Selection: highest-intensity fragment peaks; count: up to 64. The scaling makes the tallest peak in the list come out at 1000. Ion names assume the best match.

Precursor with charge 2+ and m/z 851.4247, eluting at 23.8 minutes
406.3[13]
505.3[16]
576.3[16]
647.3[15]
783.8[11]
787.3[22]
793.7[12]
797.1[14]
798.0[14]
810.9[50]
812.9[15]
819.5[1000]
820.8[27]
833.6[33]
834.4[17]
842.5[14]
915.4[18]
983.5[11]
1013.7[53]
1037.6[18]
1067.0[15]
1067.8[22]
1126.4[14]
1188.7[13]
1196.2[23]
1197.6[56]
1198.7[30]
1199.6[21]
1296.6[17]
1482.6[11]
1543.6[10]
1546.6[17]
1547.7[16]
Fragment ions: {"y11": 1197.6, "b1": 406.3, "b2": 505.3, "b3": 576.3, "b4": 647.3, "y11 M+1": 1198.7}
Leading candidate: (+304.21)-TVAATNM(+15.99)NETSSR, very likely, 90%
Chemical formula: C61[13C]7H117N19[15N]2O27S
Theoretical neutral mass: 1700.8324 Da
Explained intensity: 9%

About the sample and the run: The sample was sourced from Homo sapiens. Sample details: material: retina (macular punch inferior to fovea); mixed in multiplex: post-mortem interval 12 h and 18 h, 7 donors; fraction: high pH fraction 20% acetonitrile. Digestion enzyme: trypsin. Recorded with CID fragmentation (instrument: Orbitrap Eclipse). Fragment masses are of low resolution, good to about 0.5 m/z.